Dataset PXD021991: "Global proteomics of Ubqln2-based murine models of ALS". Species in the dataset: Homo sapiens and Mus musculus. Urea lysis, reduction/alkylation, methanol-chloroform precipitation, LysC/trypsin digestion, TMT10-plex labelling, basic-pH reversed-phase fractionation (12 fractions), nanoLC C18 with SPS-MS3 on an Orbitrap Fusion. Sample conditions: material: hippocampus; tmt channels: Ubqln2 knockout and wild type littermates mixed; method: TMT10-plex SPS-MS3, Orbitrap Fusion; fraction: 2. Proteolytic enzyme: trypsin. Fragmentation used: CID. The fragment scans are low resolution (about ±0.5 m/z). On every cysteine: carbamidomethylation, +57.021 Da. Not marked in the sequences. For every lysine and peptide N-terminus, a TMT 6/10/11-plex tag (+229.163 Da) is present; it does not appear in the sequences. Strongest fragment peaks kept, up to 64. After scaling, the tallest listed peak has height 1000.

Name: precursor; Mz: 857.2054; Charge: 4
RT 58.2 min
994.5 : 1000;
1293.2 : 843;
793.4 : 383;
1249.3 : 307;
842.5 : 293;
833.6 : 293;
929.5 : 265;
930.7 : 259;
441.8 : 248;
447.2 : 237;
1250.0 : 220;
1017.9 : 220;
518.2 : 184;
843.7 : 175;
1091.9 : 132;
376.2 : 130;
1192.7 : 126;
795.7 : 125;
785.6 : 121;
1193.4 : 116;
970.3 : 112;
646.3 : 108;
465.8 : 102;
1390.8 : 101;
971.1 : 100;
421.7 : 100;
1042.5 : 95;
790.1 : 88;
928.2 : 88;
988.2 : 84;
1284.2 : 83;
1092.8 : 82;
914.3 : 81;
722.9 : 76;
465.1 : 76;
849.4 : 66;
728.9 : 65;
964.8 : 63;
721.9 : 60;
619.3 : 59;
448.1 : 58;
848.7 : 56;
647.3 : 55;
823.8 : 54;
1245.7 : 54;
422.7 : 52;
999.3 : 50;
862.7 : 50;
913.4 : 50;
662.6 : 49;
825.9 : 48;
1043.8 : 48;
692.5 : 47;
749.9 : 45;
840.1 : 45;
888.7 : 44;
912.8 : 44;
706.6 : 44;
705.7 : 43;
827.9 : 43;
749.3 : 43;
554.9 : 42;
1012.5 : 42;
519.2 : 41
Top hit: ARPSQLPEQSSSAQQNGSVSDISPVQAAK
Confidence in the match: 99%
Molecular formula: C138[13C]8H243N41[15N]2O51
Monoisotopic mass: 3424.7952 Da
Bonds covered: 14 of 28
Order taken from the database: A1-L6, P7-E8, Q9-S11, A13-Q15, G17-V19, S20-D21, P24-V25
Peaks accounted for: 1249.3 is b(22)^2, 842.5 is y(6), 929.5 is y(7), 441.8 is b(6)^2, 447.2 is y(2), 518.2 is y(3), 843.7 is y(6) iso1, 1091.9 is b(19)^2, 376.2 is y(1), 1192.7 is b(21)^2, 970.3 is b(16)^2, 646.3 is y(4), 1390.8 is b(25)^2, 421.7 is y(6)^2, 1042.5 is y(8) or b(18)^2, 448.1 is y(2) iso1, 647.3 is y(4) iso1, 913.4 is b(15)^2, 705.7 is b(11)^2, 749.3 is b(12)^2, 554.9 is b(8)^2, 519.2 is y(3) iso1